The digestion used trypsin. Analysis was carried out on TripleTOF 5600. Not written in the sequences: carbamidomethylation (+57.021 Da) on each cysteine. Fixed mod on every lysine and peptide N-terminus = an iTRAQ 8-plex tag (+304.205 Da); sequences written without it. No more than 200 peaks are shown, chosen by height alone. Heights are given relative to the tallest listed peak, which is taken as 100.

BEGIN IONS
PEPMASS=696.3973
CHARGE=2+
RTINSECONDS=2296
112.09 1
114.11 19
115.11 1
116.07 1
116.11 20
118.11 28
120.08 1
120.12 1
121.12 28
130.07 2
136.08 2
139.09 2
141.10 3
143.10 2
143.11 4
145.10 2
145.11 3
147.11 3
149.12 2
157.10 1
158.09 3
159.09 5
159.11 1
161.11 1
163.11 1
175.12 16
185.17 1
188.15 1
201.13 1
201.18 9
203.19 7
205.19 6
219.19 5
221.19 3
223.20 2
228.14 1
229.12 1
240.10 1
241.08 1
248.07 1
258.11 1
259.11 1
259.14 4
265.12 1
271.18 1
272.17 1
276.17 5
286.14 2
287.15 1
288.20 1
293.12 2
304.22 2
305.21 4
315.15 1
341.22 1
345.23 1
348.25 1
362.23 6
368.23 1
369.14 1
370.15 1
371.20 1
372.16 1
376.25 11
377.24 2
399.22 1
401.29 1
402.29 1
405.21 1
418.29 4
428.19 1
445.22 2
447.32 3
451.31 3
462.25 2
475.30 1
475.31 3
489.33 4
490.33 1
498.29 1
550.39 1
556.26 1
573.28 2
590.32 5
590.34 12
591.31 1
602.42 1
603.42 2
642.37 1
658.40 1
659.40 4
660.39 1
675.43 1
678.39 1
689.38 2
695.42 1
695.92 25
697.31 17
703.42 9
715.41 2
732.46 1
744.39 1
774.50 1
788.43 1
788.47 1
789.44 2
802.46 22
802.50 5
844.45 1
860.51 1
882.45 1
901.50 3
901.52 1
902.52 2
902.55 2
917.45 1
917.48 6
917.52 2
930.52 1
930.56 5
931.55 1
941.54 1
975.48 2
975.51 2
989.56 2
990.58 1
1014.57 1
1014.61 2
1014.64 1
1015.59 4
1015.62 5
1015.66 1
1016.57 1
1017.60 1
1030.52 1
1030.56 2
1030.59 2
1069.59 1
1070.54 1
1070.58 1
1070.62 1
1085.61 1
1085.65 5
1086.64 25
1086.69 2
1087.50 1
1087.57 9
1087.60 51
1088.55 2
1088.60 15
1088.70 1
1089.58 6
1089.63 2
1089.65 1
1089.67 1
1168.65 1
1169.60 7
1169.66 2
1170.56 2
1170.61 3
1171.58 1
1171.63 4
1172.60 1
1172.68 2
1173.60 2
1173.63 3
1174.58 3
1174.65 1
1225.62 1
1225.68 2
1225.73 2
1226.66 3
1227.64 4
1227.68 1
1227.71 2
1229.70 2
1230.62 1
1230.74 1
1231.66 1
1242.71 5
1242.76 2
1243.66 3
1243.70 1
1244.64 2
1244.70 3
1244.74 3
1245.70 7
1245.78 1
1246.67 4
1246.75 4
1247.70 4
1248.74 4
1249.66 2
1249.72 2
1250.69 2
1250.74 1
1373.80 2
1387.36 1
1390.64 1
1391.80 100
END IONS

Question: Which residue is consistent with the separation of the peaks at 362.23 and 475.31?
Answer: The spacing of 113.08 matches leucine or isoleucine (L/I), whose residue mass is 113.08.

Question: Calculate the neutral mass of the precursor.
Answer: With 1.00728 as the proton mass, (m/z − 1.00728) × 2 = 1390.780 Da.

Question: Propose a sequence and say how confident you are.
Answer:
- GLDLVQWTR (confidence 0.99)

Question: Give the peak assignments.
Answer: y1 (175.12) | y2 (276.17) | y3 (462.25) | y5 (689.38) | y6 (802.46) | y7 (917.48) | y8 (1030.56) | b1 (362.23) | b2 (475.31) | b3 (590.34) | b4 (703.42) | b5 (802.50) | b6 (930.56) | y1-NH3 (158.09) | y2-NH3 (259.14) | y3-NH3 (445.22) | y4-NH3 (573.28) | a2 (447.32) | a4 (675.43) | a5 (774.50) | p (1391.80) | internal LVQ (341.22) | imm(R-NH3) (112.09) | imm(W) (159.09) | whole tag (305.21) | reporter (114.11) | reporter (115.11) | reporter (116.11) | reporter (118.11) | reporter (120.12) | reporter (121.12)